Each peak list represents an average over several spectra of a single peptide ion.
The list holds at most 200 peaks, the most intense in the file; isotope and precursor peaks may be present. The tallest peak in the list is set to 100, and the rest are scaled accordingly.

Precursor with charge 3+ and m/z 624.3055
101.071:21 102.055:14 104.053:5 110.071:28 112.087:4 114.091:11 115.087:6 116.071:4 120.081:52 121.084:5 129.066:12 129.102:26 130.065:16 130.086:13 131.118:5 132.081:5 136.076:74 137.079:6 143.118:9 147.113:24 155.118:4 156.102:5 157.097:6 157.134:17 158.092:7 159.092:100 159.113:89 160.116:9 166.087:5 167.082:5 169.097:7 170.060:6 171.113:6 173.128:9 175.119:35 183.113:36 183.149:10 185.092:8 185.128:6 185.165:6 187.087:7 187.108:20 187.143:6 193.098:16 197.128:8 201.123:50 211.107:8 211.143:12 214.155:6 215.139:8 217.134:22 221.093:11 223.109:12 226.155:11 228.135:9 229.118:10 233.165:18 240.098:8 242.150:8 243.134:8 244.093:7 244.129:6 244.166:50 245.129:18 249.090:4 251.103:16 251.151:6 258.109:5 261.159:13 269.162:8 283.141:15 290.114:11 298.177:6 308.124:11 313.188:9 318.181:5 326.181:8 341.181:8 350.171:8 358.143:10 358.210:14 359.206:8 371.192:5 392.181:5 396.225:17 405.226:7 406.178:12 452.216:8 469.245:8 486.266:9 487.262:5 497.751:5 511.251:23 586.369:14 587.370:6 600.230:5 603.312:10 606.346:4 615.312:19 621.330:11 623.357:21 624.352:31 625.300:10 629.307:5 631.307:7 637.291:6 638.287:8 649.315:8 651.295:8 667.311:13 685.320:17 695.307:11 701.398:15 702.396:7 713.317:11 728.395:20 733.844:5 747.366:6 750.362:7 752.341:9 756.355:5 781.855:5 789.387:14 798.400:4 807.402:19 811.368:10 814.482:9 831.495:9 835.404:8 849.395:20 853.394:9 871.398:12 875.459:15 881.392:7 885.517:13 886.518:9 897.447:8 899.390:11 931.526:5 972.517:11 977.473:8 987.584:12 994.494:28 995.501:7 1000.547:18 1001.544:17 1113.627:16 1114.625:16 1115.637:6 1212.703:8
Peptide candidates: {"EVM[Oxidation]TTLWPFLEQNPK with a sodium ion in place of a proton (+21.982 Da) (unlocalised)": "almost certain, 99%"}
Protein: NADP-specific glutamate dehydrogenase (gdhA, P00370) | Organism: Escherichia coli
What each peak is: {"101.071": "immonium Q", "102.055": "immonium E", "104.053": "immonium M", "120.081": "immonium F", "121.084": "immonium F isotope", "129.102": "y1-H2O", "130.086": "y1-NH3", "147.113": "y1", "159.092": "immonium W", "223.109": "a2", "226.155": "y2-H2O", "244.166": "y2", "251.103": "b2", "341.181": "y3-NH3", "358.210": "y3", "371.192": "internal LEQ", "469.245": "y4-NH3", "486.266": "y4", "487.262": "internal PFLE", "600.230": "b5", "615.312": "y5", "649.315": "b6-CH4SO", "685.320": "a6", "695.307": "b6-H2O", "713.317": "b6", "728.395": "y6", "835.404": "b7-CH4SO", "871.398": "a7", "875.459": "y7", "881.392": "b7-H2O", "899.390": "b7", "972.517": "y8"}

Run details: The analysed material came from Escherichia coli. Fragmented by HCD.